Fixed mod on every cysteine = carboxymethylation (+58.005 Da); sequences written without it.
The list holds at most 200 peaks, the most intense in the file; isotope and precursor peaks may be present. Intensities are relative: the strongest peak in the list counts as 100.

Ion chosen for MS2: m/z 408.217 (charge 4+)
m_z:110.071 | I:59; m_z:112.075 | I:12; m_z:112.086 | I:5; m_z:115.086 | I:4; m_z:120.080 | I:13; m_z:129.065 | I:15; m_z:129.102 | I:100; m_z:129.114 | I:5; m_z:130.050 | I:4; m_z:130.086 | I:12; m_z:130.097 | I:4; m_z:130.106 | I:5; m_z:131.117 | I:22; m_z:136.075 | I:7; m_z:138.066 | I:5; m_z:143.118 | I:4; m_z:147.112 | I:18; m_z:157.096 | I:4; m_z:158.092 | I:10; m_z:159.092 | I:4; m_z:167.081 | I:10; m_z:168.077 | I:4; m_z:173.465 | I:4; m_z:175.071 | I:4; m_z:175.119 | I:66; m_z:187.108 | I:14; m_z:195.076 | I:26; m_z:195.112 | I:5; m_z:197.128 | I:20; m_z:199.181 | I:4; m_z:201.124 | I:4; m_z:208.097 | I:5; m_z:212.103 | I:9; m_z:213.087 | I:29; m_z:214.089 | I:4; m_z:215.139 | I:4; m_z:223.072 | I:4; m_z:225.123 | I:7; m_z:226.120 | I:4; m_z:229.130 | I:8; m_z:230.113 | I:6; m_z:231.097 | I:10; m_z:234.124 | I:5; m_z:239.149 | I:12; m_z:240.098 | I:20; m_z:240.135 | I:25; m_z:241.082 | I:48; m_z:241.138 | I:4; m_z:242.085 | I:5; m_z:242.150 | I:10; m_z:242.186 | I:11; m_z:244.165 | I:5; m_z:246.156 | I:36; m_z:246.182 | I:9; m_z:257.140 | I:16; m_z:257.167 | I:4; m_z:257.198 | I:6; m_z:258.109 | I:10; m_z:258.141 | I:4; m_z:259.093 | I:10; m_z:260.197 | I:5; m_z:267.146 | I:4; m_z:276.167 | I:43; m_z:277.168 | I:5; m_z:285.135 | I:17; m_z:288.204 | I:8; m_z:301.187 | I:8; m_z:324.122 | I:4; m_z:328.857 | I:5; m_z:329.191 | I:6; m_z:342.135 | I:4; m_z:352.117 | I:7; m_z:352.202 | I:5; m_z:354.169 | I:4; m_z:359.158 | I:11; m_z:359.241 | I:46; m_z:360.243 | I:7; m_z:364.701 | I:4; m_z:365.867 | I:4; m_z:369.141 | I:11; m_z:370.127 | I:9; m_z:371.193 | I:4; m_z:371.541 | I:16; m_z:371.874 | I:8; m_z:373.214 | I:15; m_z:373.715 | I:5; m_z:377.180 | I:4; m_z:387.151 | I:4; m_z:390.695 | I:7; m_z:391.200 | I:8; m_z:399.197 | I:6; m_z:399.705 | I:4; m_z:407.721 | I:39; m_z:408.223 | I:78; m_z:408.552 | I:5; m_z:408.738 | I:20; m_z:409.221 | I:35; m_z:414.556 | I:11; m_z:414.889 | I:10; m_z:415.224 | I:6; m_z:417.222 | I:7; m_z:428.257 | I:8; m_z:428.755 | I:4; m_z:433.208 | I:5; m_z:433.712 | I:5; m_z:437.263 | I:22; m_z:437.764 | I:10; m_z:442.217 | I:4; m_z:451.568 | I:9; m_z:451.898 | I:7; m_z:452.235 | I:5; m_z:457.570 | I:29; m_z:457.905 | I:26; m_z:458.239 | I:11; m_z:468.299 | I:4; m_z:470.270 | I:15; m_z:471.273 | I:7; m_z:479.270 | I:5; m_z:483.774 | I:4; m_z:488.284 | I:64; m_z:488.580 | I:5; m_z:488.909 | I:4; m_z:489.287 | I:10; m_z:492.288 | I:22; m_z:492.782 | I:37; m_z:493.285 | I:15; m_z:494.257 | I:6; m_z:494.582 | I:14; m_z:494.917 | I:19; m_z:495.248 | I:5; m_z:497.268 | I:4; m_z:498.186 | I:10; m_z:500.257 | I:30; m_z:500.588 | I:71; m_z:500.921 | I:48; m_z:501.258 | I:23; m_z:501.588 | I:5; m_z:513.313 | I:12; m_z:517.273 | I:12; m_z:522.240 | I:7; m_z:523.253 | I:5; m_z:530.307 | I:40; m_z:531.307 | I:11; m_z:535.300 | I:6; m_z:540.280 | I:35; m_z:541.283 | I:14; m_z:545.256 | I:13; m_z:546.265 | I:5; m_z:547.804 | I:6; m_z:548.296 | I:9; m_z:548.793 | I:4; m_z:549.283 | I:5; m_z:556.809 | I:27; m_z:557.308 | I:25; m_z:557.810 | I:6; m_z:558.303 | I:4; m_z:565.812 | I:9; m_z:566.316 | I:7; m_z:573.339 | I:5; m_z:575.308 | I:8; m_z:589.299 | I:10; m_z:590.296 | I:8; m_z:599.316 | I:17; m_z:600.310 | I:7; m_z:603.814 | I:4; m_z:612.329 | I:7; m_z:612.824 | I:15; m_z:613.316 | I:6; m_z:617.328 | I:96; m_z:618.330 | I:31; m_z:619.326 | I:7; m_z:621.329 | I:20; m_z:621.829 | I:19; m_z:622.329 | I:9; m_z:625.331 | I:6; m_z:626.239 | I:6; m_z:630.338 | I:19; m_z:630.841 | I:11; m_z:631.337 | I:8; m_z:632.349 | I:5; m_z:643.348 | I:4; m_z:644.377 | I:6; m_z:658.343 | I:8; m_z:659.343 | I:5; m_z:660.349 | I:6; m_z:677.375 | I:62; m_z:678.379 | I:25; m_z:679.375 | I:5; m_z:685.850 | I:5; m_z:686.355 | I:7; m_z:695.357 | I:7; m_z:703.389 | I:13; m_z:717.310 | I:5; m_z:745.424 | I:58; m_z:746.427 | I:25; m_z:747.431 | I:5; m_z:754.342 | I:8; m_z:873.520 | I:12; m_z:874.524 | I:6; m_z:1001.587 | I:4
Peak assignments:
mz,ion
175.119,y1+ +R
246.156,y2+ +A
359.241,y3+ +L
488.284,y4+ +E
617.328,y5+ +E
745.424,y6+ +K
373.214,y6++
873.520,y7+ +K
437.263,y7++
1001.587,y8+ +Q
565.812,y9++ +E
630.338,y10++ +E
242.150,b2+ +LQ
371.193,b3+ +E
158.092,y1-NH3+
229.130,y2-NH3+
470.270,y4-H2O+
599.316,y5-H2O+
600.310,y5-NH3+
364.701,y6-NH3++
428.257,y7-H2O++
492.288,y8-H2O++
492.782,y8-NH3++
556.809,y9-H2O++
621.329,y10-H2O++
685.850,y11-H2O++
225.123,b2-NH3+
354.169,b3-NH3+
369.141,internal-QEE-H2O
387.151,internal-QEE
112.086,Imm-R-NH3
129.114,Imm-R
360.243,y3+ iso1
373.715,y6++ iso1
428.755,y7-H2O++ iso1
437.764,y7++ iso1
471.273,y4-H2O+ iso1
489.287,y4+ iso1
493.285,y8-NH3++ iso1
557.308,y9-H2O++ iso1
557.810,y9-H2O++ iso2
566.316,y9++ iso1
618.330,y5+ iso1
621.829,y10-H2O++ iso1
622.329,y10-H2O++ iso2
630.841,y10++ iso1
631.337,y10++ iso2
686.355,y11-H2O++ iso1
746.427,y6+ iso1
747.431,y6+ iso2
874.524,y7+ iso1
Sequences that fit:
1. LQEEEQKKEELAR (near certain, 99%)
PTMs: none
Elemental formula: C68H116N20O26
Intensity explained: 33%
Bond coverage: 11 of 12
From protein: Targeting protein for Xklp2 (TPX2, Q9ULW0)
Organism: Homo sapiens
Order not shown by the fragments: L1-Q2

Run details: The analysed material came from Homo sapiens. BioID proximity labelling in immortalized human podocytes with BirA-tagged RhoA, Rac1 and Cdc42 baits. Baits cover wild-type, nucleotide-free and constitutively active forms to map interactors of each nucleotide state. The sample: material: immortalized podocytes, streptavidin pulldown; treatment: BioID bait Rac1; genotype: nucleotide-free mutant. The peptides result from digestion with trypsin. Acquisition was done on Orbitrap Fusion.